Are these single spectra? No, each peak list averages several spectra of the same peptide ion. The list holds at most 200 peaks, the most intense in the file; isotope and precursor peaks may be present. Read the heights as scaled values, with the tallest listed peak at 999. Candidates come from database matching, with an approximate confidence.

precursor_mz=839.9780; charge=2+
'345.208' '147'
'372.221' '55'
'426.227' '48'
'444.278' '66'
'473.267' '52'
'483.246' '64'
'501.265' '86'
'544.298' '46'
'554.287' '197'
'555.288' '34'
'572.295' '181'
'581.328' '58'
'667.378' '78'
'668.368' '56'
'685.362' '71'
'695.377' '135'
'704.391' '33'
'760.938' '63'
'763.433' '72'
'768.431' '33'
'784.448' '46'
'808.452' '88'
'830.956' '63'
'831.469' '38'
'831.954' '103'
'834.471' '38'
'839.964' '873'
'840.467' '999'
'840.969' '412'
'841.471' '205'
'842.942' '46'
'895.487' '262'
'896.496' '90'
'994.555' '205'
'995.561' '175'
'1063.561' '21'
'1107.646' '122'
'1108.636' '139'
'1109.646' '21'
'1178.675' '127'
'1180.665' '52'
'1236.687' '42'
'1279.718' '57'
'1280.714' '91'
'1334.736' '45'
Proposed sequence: ASLQTAIVSLNHVPTK (99%)
Molecular formula: C74H127N21O23 | Theoretical neutral mass: 1677.9414 Da | Bond coverage: 12 of 15 | Residues whose order the peaks leave open: A1-S2, P14-K16
Labelled peaks:
y3 345.208
y4 444.278
a5 473.267
b5-18 483.246
b5 501.265
a6 544.298
b6-18 554.287
b6-18 isotope 555.288
b6 572.295
y5 581.328
b7-18 667.378
b7-17 668.368
b7 685.362
y6 695.377
y13^2+ 704.391
y14^2+ 760.938
b8 784.448
y7 808.452
precursor-18^2+ 830.956
precursor-17^2+ 831.469
precursor^2+ 839.964
precursor^2+ isotope 840.467
precursor^2+ 2nd isotope 840.969
precursor^2+ 3rd isotope 841.471
y8 895.487
y8 isotope 896.496
y9 994.555
y9 isotope 995.561
y10 1107.646
y10 isotope 1108.636
y10 2nd isotope 1109.646
y11 1178.675
y12 1279.718
b13 1334.736

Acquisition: This one is from Zea mays. Fragmentation used: CID.